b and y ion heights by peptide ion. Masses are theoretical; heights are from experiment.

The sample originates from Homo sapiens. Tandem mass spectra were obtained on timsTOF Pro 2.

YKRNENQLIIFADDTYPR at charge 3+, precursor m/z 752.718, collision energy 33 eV
(435.235 0.296) [y3]
(523.773 0.384) [b8^2]
(536.283 0.088) [y4]
(580.315 1.000) [b9^2]
(605.809 0.176) [y10^2]
(636.857 0.272) [b10^2]
(651.310 0.384) [y5]
(710.391 0.512) [b11^2]
(805.395 0.400) [b6]
(837.374 0.280) [y7]
(984.442 0.368) [y8]
(1046.538 0.280) [b8]
(1097.526 0.720) [y9]
(1210.610 0.088) [y10]

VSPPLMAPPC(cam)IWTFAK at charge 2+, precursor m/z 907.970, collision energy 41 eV
(381.213 0.237) [b4]
(494.297 0.390) [b5]
(625.338 0.525) [b6]
(652.345 0.407) [y5]
(696.375 0.881) [b7]
(890.480 1.000) [b9]
(1119.566 0.712) [y9]
(1163.595 0.186) [b11]
(1190.603 1.000) [y10]
(1321.643 0.695) [y11]
(1531.780 0.441) [y13]

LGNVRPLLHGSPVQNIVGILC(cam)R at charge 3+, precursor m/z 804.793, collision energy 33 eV
(285.156 0.207) [b3]
(500.806 1.000) [b9^2]
(529.317 0.694) [b10^2]
(572.833 0.711) [b11^2]
(618.339 0.537) [y5]
(621.359 0.165) [b12^2]
(634.861 0.281) [y11^2]
(670.893 0.719) [b13^2]
(717.408 0.488) [y6]
(734.923 0.306) [b14^2]
(750.462 0.306) [b7]
(775.417 0.207) [y14^2]
(830.492 0.091) [y7]
(848.486 0.322) [b16^2]
(863.546 0.248) [b8]
(898.021 0.388) [b17^2]
(926.531 0.479) [b18^2]
(937.027 0.479) [y17^2]
(944.535 0.083) [y8]
(1000.605 0.132) [b9]
(1039.615 0.496) [b20^2]
(1057.626 0.174) [b10]
(1072.593 0.471) [y9]
(1119.631 0.347) [b21^2]
(1144.659 0.190) [b11]
(1268.714 0.091) [y11]
(1340.780 0.587) [b13]
(1355.746 0.083) [y12]

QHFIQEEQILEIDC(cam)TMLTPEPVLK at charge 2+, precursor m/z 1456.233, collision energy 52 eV
(456.318 1.000) [y4]
(682.413 0.527) [y6]
(783.461 0.182) [y7]
(1153.564 0.854) [b9]
(1395.690 0.400) [b11]

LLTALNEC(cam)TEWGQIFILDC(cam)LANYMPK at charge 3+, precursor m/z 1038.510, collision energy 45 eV
(375.206 0.893) [y3]
(538.269 0.232) [y4]
(626.387 0.393) [b6]
(652.312 0.732) [y5]
(755.430 1.000) [b7]
(836.433 0.214) [y7]
(915.460 0.196) [b8]
(996.464 0.250) [y8]
(1111.491 0.196) [y9]
(1145.551 0.464) [b10]
(1180.050 0.447) [y19^2]
(1337.659 0.893) [y11]
(1388.651 0.250) [b12]
(1516.710 0.179) [b13]